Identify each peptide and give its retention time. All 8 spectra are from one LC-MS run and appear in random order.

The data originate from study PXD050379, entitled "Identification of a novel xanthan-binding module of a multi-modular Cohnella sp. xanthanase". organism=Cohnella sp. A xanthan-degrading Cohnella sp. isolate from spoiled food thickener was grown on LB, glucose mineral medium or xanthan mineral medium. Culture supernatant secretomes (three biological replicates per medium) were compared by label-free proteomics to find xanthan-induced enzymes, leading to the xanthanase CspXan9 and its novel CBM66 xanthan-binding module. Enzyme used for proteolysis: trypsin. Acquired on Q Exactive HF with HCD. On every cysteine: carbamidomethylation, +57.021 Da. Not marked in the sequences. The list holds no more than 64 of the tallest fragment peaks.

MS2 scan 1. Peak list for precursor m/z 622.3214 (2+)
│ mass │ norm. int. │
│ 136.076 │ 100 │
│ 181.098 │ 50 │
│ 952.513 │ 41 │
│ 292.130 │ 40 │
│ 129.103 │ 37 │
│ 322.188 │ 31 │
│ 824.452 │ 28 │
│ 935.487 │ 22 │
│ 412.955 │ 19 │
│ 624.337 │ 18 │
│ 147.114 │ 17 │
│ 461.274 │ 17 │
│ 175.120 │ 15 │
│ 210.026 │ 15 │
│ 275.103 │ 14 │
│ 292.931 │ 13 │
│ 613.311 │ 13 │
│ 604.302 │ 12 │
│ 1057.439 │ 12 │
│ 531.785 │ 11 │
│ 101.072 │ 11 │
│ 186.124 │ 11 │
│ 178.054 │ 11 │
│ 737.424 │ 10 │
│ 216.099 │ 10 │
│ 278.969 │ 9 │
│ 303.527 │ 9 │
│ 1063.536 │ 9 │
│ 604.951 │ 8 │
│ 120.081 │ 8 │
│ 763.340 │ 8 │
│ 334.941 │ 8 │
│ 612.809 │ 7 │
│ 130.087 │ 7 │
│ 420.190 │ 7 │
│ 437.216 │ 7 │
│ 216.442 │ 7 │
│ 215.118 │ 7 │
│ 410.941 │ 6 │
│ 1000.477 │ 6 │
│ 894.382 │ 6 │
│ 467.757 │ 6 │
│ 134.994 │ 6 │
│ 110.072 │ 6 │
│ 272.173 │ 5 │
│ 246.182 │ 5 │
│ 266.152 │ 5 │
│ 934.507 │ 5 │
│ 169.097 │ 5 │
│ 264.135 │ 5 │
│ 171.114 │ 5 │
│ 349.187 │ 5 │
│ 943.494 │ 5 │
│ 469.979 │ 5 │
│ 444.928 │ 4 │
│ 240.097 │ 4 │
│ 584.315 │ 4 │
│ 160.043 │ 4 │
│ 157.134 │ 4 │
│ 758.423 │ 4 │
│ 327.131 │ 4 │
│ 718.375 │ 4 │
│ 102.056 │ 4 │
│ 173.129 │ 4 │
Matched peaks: 101.07 [immonium Q] | 129.10 [y1-H2O] | 130.09 [y1-NH3] | 136.08 [immonium Y] | 147.11 [y1] | 216.10 [QS internal] | 246.18 [y2] | 264.14 [a2] | 275.10 [b2-NH3] | 292.13 [b2] | 420.19 [b3] | 461.27 [y4] | 467.76 [y8-H2O++] | 531.79 [y9-H2O++] | 613.31 [prec-H2O++] | 624.34 [y5] | 737.42 [y6] | 824.45 [y7] | 934.51 [y8-H2O] | 935.49 [y8-NH3] | 952.51 [y8] | 1063.54 [y9-NH3]
Candidate: YQQSLYSQVK
Confidence: 99%
Recorded at 36.2 min

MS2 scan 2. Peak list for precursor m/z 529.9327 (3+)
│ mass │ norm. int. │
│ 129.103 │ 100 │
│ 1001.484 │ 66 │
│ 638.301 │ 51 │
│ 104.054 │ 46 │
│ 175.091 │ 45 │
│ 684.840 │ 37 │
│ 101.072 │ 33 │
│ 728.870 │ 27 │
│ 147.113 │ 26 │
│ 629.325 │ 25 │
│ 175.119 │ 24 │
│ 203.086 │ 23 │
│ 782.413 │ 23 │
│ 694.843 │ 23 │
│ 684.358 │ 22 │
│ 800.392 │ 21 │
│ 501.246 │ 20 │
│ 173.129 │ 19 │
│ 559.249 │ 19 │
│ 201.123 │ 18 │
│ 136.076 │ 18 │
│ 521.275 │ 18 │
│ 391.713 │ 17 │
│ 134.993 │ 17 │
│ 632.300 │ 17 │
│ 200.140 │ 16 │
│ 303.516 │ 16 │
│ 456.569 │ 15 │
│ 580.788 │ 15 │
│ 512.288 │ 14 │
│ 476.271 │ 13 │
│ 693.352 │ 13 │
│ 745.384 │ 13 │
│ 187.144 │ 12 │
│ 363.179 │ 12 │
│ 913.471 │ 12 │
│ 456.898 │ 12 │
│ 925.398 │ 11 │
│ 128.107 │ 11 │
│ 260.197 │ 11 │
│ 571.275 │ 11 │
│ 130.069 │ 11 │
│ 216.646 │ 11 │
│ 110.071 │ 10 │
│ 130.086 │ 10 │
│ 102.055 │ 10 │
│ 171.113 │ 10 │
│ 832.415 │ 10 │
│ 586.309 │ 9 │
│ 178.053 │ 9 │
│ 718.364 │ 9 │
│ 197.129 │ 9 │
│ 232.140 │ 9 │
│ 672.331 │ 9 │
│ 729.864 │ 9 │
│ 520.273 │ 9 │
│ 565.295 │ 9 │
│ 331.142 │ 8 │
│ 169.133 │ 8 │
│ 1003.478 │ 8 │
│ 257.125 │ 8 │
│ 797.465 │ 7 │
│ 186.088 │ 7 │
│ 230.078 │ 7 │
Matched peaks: 101.07 [immonium Q] | 102.06 [immonium E] | 104.05 [immonium M] | 175.09 [a2] | 175.12 [y1] | 203.09 [b2] | 232.14 [y2] | 257.13 [AQG internal] | 331.14 [b3] | 363.18 [y3] | 476.27 [y4] | 501.25 [y10++] | 565.30 [y11++] | 629.33 [y13++] | 684.36 [b7] | 684.84 [y14-NH3++] | 693.35 [y14++] | 718.36 [y7] | 728.87 [y15++] | 1001.48 [y10]
Candidate: MAQGAKPGEGGQLMGR
Confidence: 99%
Recorded at 30.8 min

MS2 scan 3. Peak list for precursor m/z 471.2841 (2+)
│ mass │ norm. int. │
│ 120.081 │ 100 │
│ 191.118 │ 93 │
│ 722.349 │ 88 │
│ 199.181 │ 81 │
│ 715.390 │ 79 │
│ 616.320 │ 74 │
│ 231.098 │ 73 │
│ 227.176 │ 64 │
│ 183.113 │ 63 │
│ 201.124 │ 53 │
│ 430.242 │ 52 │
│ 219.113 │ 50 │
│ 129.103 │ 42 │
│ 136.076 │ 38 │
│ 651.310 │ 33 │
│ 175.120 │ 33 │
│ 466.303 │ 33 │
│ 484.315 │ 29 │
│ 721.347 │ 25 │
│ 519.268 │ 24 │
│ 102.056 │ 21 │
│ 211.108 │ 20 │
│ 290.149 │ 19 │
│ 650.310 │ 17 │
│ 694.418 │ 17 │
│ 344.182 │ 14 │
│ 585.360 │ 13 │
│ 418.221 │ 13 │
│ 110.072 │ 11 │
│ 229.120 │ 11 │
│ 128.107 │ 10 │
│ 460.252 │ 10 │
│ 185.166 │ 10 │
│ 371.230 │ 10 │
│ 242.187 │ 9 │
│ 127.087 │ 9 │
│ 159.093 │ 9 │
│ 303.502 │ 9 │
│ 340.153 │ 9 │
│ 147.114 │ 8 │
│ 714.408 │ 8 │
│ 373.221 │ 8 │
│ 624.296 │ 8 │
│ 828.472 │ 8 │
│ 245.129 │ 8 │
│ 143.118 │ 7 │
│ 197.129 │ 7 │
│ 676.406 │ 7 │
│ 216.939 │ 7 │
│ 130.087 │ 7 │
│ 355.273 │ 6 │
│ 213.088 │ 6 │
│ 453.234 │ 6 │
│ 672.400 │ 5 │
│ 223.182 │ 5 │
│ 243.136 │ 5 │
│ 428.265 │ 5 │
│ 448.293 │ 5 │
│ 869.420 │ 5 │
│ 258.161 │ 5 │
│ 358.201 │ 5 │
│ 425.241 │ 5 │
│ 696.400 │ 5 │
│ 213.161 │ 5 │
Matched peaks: 159.09 [immonium W] | 175.12 [y1] | 199.18 [a2] | 227.18 [b2] | 358.20 [y6++] | 373.22 [y3] | 430.24 [y4] | 616.32 [y5] | 715.39 [y6] | 828.47 [y7]
Candidate: LIVWGPTR
Confidence: 98%
Recorded at 48.3 min

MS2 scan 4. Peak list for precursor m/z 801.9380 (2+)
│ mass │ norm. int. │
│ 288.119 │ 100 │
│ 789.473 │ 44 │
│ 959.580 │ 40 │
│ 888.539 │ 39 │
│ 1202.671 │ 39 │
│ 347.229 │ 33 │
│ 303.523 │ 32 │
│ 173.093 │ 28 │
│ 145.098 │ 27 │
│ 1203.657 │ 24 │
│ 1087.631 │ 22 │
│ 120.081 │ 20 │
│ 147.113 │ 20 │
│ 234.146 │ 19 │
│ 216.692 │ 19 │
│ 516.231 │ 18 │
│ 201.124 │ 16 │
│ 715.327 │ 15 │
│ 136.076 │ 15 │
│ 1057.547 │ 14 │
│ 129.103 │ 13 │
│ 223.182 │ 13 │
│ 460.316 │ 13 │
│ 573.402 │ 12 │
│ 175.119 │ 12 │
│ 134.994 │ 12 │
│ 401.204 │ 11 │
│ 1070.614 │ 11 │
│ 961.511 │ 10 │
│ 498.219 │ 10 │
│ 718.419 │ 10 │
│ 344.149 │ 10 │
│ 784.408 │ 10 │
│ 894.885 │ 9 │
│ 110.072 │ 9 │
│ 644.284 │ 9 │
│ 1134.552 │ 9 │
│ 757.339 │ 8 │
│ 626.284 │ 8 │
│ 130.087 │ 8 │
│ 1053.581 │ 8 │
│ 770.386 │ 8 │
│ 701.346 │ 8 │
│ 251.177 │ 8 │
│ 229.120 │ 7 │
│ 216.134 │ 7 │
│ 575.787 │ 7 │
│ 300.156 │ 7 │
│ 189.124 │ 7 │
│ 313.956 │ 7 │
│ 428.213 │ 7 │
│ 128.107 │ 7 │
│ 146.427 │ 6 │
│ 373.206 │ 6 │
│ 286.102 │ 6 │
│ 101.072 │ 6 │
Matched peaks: 101.07 [immonium Q] | 129.10 [y1-H2O] | 130.09 [y1-NH3] | 145.10 [a2] | 147.11 [y1] | 173.09 [b2] | 201.12 [VT internal] | 216.13 [y2-H2O] | 229.12 [DL internal] | 234.15 [y2] | 288.12 [b3] | 300.16 [ADL internal] | 344.15 [DLD internal] | 347.23 [y3] | 373.21 [a4] | 401.20 [b4] | 428.21 [LDQA internal] | 460.32 [y4] | 498.22 [b5-H2O] | 516.23 [b5] | 573.40 [y5] | 626.28 [b6-H2O] | 644.28 [b6] | 715.33 [b7] | 789.47 [y7] | 888.54 [y8] | 959.58 [y9] | 1070.61 [y10-NH3] | 1087.63 [y10] | 1202.67 [y11]
Candidate: TADLDQAVTDLILSK
Confidence: 99%
Recorded at 62.5 min

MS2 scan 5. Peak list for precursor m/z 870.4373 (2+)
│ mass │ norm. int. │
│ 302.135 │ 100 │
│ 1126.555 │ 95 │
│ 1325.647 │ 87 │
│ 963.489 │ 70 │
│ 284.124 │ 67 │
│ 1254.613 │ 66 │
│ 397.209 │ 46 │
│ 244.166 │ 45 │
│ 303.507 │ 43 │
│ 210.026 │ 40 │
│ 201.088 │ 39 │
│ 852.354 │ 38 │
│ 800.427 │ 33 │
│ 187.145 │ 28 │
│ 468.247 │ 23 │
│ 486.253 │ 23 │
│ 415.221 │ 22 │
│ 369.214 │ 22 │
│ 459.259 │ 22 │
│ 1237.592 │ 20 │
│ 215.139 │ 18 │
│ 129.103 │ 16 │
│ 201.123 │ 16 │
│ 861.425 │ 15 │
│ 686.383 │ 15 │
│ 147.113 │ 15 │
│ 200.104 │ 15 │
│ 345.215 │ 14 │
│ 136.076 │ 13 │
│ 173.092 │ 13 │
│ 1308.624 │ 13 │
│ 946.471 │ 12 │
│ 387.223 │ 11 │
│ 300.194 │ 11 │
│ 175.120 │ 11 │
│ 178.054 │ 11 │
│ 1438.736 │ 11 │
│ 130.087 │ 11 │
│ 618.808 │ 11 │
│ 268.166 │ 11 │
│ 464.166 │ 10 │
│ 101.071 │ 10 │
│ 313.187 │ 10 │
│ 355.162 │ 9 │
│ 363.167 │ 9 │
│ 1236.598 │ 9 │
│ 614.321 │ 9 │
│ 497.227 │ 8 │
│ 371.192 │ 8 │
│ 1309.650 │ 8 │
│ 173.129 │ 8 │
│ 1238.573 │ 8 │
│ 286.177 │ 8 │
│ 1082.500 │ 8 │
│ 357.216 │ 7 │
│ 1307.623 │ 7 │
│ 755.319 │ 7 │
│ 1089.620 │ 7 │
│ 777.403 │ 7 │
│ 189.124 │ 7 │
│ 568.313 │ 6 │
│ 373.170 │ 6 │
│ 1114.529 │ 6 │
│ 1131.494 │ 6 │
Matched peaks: 101.07 [immonium Q] | 129.10 [y1-H2O] | 130.09 [y1-NH3] | 136.08 [immonium Y] | 147.11 [y1] | 173.09 [a2] | 187.15 [TI-CO internal] | 200.10 [AQ internal] | 201.09 [b2] | 215.14 [TI internal] | 244.17 [y2] | 268.17 [TIA-H2O internal] | 284.12 [b3-H2O] | 286.18 [TIA internal] | 302.14 [b3] | 313.19 [IAQ internal] | 345.22 [y3] | 363.17 [AQY internal] | 387.22 [a4] | 397.21 [b4-H2O] | 415.22 [b4] | 459.26 [y4] | 468.25 [b5-H2O] | 486.25 [b5] | 614.32 [b6] | 618.81 [y10-H2O++] | 686.38 [y6] | 800.43 [y7] | 861.43 [prec-H2O++] | 946.47 [y8-NH3] | 963.49 [y8] | 1126.56 [y9] | 1236.60 [y10-H2O] | 1237.59 [y10-NH3] | 1254.61 [y10] | 1308.62 [y11-NH3] | 1325.65 [y11] | 1438.74 [y12]
Candidate: AETIAQYYNNINTPK
Confidence: 99%
Recorded at 46.7 min

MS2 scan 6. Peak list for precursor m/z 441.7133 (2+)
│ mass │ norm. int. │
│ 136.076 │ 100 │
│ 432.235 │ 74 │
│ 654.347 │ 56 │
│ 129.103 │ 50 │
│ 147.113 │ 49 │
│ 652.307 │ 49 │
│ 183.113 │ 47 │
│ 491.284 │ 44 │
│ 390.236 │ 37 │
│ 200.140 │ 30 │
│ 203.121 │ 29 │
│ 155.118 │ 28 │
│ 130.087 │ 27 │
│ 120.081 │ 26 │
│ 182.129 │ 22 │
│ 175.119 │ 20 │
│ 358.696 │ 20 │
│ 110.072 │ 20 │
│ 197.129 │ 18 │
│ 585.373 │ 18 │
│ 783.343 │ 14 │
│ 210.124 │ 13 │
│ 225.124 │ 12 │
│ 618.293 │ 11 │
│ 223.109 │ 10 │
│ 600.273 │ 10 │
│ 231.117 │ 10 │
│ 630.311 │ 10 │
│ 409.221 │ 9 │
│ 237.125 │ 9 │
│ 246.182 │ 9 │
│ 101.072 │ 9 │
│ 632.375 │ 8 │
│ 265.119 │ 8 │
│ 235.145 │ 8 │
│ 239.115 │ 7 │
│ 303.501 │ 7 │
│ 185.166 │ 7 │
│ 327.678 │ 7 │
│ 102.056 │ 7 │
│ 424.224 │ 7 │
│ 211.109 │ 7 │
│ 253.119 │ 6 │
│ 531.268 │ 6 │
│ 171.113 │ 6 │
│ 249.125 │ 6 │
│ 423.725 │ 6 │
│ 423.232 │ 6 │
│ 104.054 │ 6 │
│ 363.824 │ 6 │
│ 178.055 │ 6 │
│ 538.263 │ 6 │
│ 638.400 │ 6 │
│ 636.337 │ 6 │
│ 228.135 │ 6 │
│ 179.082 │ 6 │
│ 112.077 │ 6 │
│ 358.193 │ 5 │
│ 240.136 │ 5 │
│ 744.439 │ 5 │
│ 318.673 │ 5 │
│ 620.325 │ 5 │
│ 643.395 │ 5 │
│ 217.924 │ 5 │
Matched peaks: 102.06 [immonium E] | 104.05 [immonium M] | 136.08 [immonium Y] | 175.12 [y1] | 203.12 [a2] | 231.12 [b2] | 409.22 [y3] | 538.26 [y4] | 652.31 [y5] | 783.34 [y6]
Candidate: VMNEYAR
Confidence: 98%
Recorded at 27.0 min

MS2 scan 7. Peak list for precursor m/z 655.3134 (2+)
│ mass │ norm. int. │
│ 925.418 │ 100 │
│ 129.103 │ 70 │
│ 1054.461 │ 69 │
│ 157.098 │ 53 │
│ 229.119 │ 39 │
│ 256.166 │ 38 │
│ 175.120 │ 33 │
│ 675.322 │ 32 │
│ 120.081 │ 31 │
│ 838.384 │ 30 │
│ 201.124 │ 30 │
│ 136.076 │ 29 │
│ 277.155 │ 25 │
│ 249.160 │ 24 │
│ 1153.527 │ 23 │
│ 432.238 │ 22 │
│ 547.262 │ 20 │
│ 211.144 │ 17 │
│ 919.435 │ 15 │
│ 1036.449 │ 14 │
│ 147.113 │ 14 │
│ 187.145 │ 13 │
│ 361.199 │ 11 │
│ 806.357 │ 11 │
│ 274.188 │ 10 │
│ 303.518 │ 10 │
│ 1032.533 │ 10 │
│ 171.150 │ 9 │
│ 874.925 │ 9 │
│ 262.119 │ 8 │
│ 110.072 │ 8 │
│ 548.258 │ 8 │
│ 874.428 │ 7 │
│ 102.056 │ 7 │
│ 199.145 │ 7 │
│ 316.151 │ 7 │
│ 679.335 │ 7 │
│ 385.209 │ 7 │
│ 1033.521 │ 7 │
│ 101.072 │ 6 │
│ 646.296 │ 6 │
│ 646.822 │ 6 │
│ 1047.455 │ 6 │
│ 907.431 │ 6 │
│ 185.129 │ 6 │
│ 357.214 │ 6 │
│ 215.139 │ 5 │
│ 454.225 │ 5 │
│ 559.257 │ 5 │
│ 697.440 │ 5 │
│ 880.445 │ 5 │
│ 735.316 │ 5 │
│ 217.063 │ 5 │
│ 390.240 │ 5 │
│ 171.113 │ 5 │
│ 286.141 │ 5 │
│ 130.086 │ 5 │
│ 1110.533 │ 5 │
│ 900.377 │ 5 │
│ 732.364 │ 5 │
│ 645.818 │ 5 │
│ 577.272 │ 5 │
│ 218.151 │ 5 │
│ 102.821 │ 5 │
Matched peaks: 101.07 [immonium Q] | 102.06 [immonium E] | 129.10 [a2] | 136.08 [immonium Y] | 157.10 [b2] | 171.15 [VV-CO internal] | 175.12 [y1] | 199.15 [VV internal] | 201.12 [VE-CO internal] | 229.12 [VE internal] | 256.17 [b3] | 316.15 [VES internal] | 357.21 [a4] | 361.20 [y2] | 385.21 [b4] | 432.24 [y3] | 547.26 [y4] | 577.27 [y9++] | 675.32 [y5] | 838.38 [y6] | 925.42 [y7] | 1036.45 [y8-H2O] | 1054.46 [y8] | 1153.53 [y9]
Candidate: GVVESYQDAWR
Confidence: 99%
Recorded at 44.8 min

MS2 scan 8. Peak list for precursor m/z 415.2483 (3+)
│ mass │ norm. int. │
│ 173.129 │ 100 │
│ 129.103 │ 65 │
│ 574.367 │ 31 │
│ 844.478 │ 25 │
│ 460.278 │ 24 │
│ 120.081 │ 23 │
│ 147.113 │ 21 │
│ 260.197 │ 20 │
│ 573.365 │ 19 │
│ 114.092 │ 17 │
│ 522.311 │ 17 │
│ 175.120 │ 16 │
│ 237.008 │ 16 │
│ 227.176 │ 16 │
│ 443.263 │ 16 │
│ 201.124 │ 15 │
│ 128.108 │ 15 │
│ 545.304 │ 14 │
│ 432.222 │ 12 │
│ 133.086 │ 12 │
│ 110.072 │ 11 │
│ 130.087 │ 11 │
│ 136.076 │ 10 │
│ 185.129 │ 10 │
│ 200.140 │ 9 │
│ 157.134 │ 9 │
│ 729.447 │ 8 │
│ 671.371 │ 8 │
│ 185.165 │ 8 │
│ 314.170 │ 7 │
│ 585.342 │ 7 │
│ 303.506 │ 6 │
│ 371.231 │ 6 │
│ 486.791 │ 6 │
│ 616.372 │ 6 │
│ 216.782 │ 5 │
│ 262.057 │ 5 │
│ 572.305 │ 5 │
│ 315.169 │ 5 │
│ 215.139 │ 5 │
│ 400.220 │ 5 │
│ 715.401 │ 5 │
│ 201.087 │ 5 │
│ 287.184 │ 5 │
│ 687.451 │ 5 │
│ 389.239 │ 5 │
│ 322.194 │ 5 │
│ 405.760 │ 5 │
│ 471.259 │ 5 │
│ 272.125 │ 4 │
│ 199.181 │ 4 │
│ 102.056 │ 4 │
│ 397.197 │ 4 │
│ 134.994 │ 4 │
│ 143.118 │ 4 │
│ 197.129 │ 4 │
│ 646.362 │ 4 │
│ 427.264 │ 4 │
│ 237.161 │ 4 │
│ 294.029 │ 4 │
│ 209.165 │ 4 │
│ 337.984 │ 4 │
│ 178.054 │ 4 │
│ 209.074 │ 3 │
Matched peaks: 102.06 [immonium E] | 129.10 [y1-H2O] | 130.09 [y1-NH3] | 147.11 [y1] | 173.13 [a2] | 201.12 [b2] | 260.20 [y2] | 272.13 [DGV internal] | 287.18 [y5++] | 314.17 [LAE internal] | 315.17 [AKD internal] | 371.23 [y3-H2O] | 389.24 [y3] | 400.22 [KDGV internal] | 460.28 [y4] | 486.79 [y9++] | 522.31 [y10++] | 572.31 [b6] | 573.37 [y5] | 671.37 [b7] | 729.45 [y7] | 844.48 [y8]
Candidate: SIAKDGVLAELK
Confidence: 99%
Recorded at 44.6 min